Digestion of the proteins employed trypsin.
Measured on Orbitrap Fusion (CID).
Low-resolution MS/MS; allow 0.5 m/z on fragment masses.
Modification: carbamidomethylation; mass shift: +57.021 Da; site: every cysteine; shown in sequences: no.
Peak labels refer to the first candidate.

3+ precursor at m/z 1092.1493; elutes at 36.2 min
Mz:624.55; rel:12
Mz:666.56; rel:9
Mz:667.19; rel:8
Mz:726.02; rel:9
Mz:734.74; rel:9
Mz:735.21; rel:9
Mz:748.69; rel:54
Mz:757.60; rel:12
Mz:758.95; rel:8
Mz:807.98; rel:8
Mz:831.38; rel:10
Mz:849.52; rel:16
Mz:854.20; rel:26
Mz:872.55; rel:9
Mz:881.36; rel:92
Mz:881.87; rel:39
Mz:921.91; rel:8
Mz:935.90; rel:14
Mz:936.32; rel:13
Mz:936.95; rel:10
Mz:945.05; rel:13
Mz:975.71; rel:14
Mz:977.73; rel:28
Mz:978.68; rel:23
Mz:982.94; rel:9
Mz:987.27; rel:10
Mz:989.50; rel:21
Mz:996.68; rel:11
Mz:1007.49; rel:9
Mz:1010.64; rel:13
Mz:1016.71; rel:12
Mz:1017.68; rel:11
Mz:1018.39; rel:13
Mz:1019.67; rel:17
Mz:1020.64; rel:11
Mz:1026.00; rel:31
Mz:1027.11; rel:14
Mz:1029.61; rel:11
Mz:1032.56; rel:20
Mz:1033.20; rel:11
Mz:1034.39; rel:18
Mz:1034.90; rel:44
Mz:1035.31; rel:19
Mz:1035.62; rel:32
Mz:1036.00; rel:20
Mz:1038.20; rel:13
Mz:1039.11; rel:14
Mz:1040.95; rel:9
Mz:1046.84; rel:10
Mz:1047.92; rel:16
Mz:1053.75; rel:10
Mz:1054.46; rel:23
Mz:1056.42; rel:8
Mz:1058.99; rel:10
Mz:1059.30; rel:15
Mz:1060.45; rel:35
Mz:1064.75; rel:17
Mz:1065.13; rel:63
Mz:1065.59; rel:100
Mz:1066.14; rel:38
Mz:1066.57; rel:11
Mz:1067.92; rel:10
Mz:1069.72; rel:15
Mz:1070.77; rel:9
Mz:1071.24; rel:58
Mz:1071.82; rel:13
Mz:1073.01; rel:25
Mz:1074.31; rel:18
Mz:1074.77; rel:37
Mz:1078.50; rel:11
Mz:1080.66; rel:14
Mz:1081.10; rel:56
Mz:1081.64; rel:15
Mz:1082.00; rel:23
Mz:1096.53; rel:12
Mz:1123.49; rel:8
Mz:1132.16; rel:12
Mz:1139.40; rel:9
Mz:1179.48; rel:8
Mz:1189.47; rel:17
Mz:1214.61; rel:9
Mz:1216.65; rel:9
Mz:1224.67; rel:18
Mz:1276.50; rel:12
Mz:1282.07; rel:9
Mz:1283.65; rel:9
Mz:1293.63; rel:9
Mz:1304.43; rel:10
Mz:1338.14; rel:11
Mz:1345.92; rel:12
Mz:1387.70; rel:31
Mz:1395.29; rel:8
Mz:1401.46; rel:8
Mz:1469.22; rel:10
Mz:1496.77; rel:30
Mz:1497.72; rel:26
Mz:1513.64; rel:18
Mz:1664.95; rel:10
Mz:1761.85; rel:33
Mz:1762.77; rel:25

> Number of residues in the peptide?
Its length is 27 residues.

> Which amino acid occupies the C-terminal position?
Arginine, written R.

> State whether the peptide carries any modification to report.
Reportable modification: yes; oxidation on M23.

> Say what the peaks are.
1096.53	y(9)
1224.67	y(10) +Q
1387.70	y(11) +Y
1664.95	y(13) +NY
1761.85	y(14) +P
881.87	y(14)²⁺
1060.45	y(17)²⁺ +HGY
1132.16	y(19)²⁺ +GS
1282.07	y(21)²⁺ +HY
849.52	b(7)
1293.63	b(11)
1513.64	b(13) +GY
757.60	b(13)²⁺
1078.50	y(9)-H2O
831.38	b(7)-H2O
748.69	b(13)-H2O²⁺
1081.10	b(18)-H2O²⁺
1026.00	b(17)²⁺ or y(25)³⁺
1762.77	y(14) isotope

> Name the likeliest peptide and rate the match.
QAQQQQHYGSHGYPNYYQSQTEM(ox)SLER, 99%